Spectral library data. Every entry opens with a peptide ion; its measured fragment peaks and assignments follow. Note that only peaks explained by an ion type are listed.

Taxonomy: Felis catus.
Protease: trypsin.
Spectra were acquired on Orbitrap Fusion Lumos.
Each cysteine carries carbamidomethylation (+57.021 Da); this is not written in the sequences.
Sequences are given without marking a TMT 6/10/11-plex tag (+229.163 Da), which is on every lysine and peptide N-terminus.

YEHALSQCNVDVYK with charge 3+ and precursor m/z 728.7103
110.071 21 immonium H
230.170 46 intact tag
330.171 80 b3++
365.690 58 b4++
376.276 48 y1
422.230 26 b5++
456.744 24 b6-H2O++
465.748 19 b6++
520.772 22 b7-H2O++
522.276 38 b2
529.778 17 b7++
539.339 72 y2
609.797 22 b8++
631.338 13 a3
638.408 53 y3
659.337 49 b3
666.815 32 b9++
730.373 66 b4
753.434 100 y4
773.858 20 b11++
843.458 38 b5
852.501 27 y5
912.475 15 b6-H2O
966.546 27 y6
1058.550 24 b7
Estimated confidence: 0.99

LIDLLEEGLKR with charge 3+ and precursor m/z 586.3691
175.119 32 y1
230.170 100 intact tag
266.692 86 y2++
343.254 21 b1
351.745 33 y4++
416.266 44 y5++
456.339 17 b2
515.351 20 y2-NH3
532.377 17 y2
571.366 61 b3
593.872 48 y8++
651.384 20 y9++
684.450 40 b4
707.927 28 y10++
926.573 30 b6
Estimated confidence: 0.99

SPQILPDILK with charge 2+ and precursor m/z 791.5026
230.170 100 intact tag
317.202 37 b1
376.275 71 y1
542.315 30 b3
602.442 25 y3
655.398 33 b4
768.481 42 b5
814.523 99 y5
927.612 19 y6
1265.802 33 y9
Estimated confidence: 0.99

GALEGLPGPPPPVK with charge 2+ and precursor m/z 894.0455
230.170 67 intact tag
349.186 16 PGPP internal
358.228 21 b2
376.275 28 y1
471.313 20 b3
572.397 18 y3
600.355 33 b4
657.376 89 b5
669.449 55 y4
742.465 55 a6
766.502 61 y5
770.460 100 b6
863.553 57 y6
920.572 14 y7
924.535 41 b8
1017.627 74 y8
Estimated confidence: 0.99